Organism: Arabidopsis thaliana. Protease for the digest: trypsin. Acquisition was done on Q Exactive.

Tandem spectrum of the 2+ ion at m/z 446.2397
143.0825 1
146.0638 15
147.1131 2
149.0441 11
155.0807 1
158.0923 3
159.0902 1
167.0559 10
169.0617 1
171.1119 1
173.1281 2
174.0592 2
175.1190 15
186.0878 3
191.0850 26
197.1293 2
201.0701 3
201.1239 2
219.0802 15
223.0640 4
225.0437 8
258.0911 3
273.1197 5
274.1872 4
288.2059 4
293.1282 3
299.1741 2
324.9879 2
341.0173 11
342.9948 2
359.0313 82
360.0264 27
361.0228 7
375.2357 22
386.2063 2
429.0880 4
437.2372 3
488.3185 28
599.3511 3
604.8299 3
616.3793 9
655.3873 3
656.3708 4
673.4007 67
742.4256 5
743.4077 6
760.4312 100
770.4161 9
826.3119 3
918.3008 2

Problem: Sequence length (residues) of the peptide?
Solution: It has 8 residues.

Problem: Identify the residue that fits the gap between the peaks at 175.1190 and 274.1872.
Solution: Measured gap 99.0682 versus residue mass 99.0684: a match to valine (V).

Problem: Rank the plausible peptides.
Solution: MSGQITVR (0.99)

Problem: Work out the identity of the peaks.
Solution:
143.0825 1 unknown
146.0638 15 unknown
147.1131 2 unknown
149.0441 11 unknown
155.0807 1 unknown
158.0923 3 y(1)-NH3
159.0902 1 unknown
167.0559 10 unknown
169.0617 1 unknown
171.1119 1 unknown
173.1281 2 internal TV-CO
174.0592 2 unknown
175.1190 15 y(1)
186.0878 3 internal GQ
191.0850 26 a(2)
197.1293 2 unknown
201.0701 3 b(2)-H2O
201.1239 2 internal TV
219.0802 15 b(2)
223.0640 4 unknown
225.0437 8 unknown
258.0911 3 b(3)-H2O
273.1197 5 internal SGQ
274.1872 4 y(2)
288.2059 4 unknown
293.1282 3 unknown
299.1741 2 internal GQI
324.9879 2 unknown
341.0173 11 unknown
342.9948 2 unknown
359.0313 82 unknown
360.0264 27 unknown
361.0228 7 unknown
375.2357 22 y(3)
386.2063 2 internal SGQI
429.0880 4 unknown
437.2372 3 precursor-H2O²⁺
488.3185 28 y(4)
599.3511 3 y(5)-NH3
604.8299 3 unknown
616.3793 9 y(5)
655.3873 3 y(6)-H2O
656.3708 4 y(6)-NH3
673.4007 67 y(6)
742.4256 5 y(7)-H2O
743.4077 6 y(7)-NH3
760.4312 100 y(7)
770.4161 9 unknown
826.3119 3 unknown
918.3008 2 unknown

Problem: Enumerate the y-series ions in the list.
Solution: y1, y2, y3, y4, y5, y6 and y7.

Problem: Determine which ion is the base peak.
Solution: The m/z 760.4312 peak is y(7), meaning the last 7 residues (SGQITVR), charge 1+.